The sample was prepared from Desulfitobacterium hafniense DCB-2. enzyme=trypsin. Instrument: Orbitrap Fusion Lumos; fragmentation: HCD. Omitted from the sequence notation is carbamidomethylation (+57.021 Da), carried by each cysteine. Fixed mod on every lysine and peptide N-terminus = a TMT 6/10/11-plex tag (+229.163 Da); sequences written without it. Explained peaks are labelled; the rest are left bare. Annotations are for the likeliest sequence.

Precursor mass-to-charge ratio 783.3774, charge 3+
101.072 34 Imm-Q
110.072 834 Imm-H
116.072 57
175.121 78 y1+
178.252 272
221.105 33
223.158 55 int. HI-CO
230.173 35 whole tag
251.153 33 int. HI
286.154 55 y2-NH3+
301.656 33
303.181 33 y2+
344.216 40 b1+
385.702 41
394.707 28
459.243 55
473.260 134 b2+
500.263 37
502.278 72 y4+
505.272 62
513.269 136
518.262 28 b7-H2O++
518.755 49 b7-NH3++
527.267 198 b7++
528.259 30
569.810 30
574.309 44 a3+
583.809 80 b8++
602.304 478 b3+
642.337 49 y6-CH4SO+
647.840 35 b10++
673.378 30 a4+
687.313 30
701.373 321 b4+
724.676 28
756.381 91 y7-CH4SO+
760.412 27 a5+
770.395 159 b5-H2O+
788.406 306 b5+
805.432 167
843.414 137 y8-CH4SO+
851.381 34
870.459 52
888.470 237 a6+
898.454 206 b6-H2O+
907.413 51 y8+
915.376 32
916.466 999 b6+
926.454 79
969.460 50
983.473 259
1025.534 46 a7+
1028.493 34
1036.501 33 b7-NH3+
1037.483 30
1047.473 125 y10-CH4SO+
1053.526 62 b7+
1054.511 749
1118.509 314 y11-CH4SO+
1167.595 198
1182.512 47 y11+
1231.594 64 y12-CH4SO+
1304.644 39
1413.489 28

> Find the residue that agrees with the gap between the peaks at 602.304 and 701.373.
The gap is 99.069, which matches valine (V), residue mass 99.068.

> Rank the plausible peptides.
* NEEVSQHIAGM(ox)SNGM(ox)AQQR [almost certain]

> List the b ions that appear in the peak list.
b1, b2, b3, b4, b5, b6, b7, b8 and b10.

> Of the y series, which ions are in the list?
y1, y2, y4, y8 and y11.